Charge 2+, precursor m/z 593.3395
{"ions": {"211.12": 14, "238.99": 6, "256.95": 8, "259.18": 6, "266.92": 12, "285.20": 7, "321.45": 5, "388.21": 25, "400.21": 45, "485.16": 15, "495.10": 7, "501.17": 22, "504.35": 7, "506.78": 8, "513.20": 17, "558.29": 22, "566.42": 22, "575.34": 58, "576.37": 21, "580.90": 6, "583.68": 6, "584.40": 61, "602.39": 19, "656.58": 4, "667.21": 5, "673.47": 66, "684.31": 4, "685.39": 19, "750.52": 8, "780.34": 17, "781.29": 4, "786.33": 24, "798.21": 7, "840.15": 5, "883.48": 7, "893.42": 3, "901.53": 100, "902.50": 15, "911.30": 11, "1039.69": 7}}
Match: [+42.0106]-LEDLATLIQK (very likely, 85%); alternatively anything else (long shot, 15%)
Modified residues: acetylation on the N-terminus; Monoisotopic mass: 1184.6653 Da; Matched intensity: 72%; Backbone bonds with an ion: 8 of 9; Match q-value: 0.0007; From protein: Unconventional myosin-Ib (MYO1B, O43795); Protein positions: 704-713; Protein's organism: Homo sapiens; Observed mass: 1184.664 Da; Residues whose order the peaks leave open: L1-E2
Assignments:
y3: 388.21
y4: 501.17
y5: 602.39
y6: 673.47
y7: 786.33
y8: 901.53
b2: 285.20
b3: 400.21
b4: 513.20
b6: 685.39
b8: 911.30
b9: 1039.69
b2-H2O: 266.92
b4-H2O: 495.10
b5-H2O: 566.42
b6-H2O: 667.21
b7-H2O: 780.34
b8-H2O: 893.42
a4: 485.16
prec-H2O 2+: 584.40
b7-H2O M+1: 781.29
y8 M+1: 902.50

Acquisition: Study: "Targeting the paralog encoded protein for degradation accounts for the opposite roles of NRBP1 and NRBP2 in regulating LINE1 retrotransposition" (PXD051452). Sample from Homo sapiens. Conditions of this sample: strain: MCF-7; material: cells; extract: immunoprecipitate, in-gel trypsin digest. The enzyme used for digestion was trypsin. Expect fragment mass errors of up to 0.5 m/z.